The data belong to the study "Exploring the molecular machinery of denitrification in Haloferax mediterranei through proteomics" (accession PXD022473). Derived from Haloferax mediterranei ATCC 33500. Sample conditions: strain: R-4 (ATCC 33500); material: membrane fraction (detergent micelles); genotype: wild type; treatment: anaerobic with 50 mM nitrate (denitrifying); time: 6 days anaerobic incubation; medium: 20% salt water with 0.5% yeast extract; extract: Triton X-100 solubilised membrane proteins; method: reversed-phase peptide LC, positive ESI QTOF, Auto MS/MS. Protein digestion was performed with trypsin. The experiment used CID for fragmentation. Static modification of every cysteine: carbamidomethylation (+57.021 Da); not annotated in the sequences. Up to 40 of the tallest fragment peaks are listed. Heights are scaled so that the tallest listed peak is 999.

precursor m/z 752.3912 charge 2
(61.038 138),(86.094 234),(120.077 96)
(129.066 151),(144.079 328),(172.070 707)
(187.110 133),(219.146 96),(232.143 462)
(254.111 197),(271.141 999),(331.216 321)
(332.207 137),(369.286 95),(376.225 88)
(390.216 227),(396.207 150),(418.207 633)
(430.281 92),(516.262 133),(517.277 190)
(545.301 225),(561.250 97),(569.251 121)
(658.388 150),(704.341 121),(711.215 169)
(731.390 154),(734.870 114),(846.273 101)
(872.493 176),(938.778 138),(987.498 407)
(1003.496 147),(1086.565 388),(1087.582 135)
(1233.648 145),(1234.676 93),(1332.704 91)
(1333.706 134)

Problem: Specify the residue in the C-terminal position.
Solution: R (arginine).

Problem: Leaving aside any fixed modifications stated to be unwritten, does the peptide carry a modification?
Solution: Yes, specifically carbamylation on the N-terminus.

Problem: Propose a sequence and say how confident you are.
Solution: [+43.0058]-QVFVDDVLDVVGR
Chance of being right: 90%

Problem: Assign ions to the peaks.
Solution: imm(L/I) 86.094, a1 144.079, b1 172.070, y2 232.143, b2-NH3 254.111, b2 271.141, a3 390.216, b3 418.207, y4 430.281, b4 517.277, y5 545.301, y6 658.388, y8 872.493, y9 987.498, y10 1086.565, y11 1233.648, y12 1332.704, y12 isotope 1333.706